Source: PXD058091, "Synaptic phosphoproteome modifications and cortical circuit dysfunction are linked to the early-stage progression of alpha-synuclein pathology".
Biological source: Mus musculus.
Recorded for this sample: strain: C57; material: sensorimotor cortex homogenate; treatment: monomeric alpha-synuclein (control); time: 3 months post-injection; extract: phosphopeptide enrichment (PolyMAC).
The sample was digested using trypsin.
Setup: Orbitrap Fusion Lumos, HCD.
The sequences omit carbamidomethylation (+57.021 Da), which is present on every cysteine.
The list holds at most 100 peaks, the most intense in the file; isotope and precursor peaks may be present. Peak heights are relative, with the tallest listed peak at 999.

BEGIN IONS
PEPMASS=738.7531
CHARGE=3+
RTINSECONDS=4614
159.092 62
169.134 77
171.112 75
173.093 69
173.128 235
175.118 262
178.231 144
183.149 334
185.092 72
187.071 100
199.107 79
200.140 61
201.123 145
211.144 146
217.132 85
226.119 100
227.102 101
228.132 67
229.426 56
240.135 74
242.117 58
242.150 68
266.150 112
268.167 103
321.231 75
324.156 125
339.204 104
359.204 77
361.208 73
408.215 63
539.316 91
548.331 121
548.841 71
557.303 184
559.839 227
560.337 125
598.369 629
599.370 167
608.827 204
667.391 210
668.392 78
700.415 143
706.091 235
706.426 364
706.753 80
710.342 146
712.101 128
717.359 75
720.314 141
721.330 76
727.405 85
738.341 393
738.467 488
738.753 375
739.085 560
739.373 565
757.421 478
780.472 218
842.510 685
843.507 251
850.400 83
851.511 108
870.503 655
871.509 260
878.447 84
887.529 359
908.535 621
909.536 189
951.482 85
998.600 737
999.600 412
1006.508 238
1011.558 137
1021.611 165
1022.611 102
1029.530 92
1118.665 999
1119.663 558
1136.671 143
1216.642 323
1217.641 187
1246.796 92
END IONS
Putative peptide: RTPTTLSIKPLGAIS[Phospho]PVLNR (very strong, 99%)
Modified residues: phosphorylation on S15
Monoisotopic mass: 2213.2297 Da
Matched intensity: 72%
Bond coverage: 9 of 19
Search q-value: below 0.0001
Taxon: Mus musculus
Neutral mass: 2213.237 Da
Stretches of unproven order: R1-T5, L6-S7, G12-A13, I14-S15, P16-N19
Peaks accounted for:
1118.665 → y11-H3PO4
998.600 → b9
842.510 → a8
870.503 → b8
598.369 → y5
908.535 → y9-H3PO4
739.085 → precursor 3+ iso1
1119.663 → y11-H3PO4 iso1
757.421 → b7
999.600 → b9 iso1
738.753 → precursor 3+
706.426 → precursor-H3PO4 3+ iso1
183.149 → internal PL-CO
1216.642 → y11
175.118 → y1
871.509 → b8 iso1
843.507 → a8 iso1
1006.508 → y9
706.091 → precursor-H3PO4 3+
173.128 → internal LS-CO
559.839 → y11-H3PO4 2+
780.472 → y7-H3PO4
667.391 → y6-H3PO4
608.827 → y11 2+
909.536 → y9-H3PO4 iso1
1217.641 → y11 iso1
557.303 → b5
599.370 → y5 iso1
1021.611 → y10-H3PO4
211.144 → internal PL
201.123 → internal LS
1011.558 → b19-H2O 2+
560.337 → y11-H3PO4 2+ iso1
548.331 → b10 2+
851.511 → y8-H3PO4
339.204 → internal PLGA
268.167 → internal PLG
1022.611 → y10-H3PO4 iso1
878.447 → y7
199.107 → internal TP
668.392 → y6-H3PO4 iso1
171.112 → internal LG
242.150 → internal LGA
228.132 → internal LN
200.140 → internal LN-CO